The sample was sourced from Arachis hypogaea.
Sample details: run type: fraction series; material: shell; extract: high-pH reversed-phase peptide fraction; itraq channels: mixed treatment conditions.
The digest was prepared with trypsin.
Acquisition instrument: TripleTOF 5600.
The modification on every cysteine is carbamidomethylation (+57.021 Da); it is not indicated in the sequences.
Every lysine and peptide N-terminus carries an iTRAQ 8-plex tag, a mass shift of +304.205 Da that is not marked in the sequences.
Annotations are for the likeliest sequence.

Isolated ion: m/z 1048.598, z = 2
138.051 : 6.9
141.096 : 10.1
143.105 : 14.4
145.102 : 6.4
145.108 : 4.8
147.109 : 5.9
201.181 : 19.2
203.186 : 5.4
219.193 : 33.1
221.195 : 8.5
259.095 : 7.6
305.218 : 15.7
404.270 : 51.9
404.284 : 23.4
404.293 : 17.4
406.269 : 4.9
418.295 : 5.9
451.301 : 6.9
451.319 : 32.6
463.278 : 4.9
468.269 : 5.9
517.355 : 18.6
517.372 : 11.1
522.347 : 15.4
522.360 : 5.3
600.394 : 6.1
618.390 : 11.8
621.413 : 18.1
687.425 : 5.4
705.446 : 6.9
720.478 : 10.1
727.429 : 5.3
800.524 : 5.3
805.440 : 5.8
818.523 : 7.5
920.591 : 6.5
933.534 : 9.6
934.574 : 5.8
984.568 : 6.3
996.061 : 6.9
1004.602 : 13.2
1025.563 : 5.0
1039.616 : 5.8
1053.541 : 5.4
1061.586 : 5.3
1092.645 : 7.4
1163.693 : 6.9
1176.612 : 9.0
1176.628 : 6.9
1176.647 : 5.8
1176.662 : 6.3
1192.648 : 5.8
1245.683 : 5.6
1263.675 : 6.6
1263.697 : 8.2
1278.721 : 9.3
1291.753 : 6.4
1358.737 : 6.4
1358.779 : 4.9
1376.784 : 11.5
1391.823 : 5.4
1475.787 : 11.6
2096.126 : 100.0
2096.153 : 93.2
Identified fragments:
  451.319 y1+
  522.360 y2+
  621.413 y3+
  720.478 y4+
  920.591 y6+
  1092.645 y8+
  1163.693 y9+
  1278.721 y10+
  1391.823 y11+
  404.284 b1+
  517.372 b2+
  705.446 b4+
  818.523 b5+
  1004.602 b7+
  1176.647 b9+
  1263.675 b10+
  1376.784 b11+
  600.394 b3-H2O+
  687.425 b4-H2O+
  800.524 b5-H2O+
  1245.683 b10-H2O+
  1358.737 b11-H2O+
  1039.616 precursor-H2O++
Proposed sequence: VITSLDAGDSIVVAK
Probability: 99%
Other possibilities: none close
Monoisotopic mass: 2095.2350 Da; Order not fixed by the main ion series: T3-S4, G8-D9